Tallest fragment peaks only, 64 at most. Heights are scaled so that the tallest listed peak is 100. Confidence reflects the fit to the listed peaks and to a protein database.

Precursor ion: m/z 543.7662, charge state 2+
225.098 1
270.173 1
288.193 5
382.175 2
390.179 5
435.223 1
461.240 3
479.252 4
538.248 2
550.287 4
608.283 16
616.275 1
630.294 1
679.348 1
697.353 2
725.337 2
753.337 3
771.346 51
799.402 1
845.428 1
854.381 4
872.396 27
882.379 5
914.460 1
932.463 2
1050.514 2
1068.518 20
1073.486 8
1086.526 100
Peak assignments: 390.179: y3 +FSH, 608.283: y5 +AF, 771.346: y6 +Y, 872.396: y7 +T, 479.252: b3 +K[hydroxyisobutyryl]TY, 550.287: b4 +A, 697.353: b5 +F, 225.098: y2-18, 753.337: y6-18, 854.381: y7-18, 461.240: b3-18, 679.348: b5-18, 288.193: a2, 1086.526: precursor, 382.175: int. YAF
Proposed peptide: K[hydroxyisobutyryl]TYAFFSH
Confidence in the match: high, 90%
Modified residues: hydroxyisobutyrylation on K1
Molecular formula: C53H71N11O14
Precursor mass error: -0.3 ppm
Matched intensity: 82%
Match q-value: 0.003
Source protein: Alpha-aminoadipic semialdehyde synthase, mitochondrial (Aass, Q99K67)
Location: 104-111
Neutral mass: 1085.518 Da
Specificity: one end was not made by the enzyme

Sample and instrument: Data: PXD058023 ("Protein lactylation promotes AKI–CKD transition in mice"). Organism(s): Mus musculus. Enzyme used for proteolysis: trypsin. Recorded on timsTOF Pro. Multiply charged fragments may be listed at their singly charged m/z, since the data were charge-deconvoluted.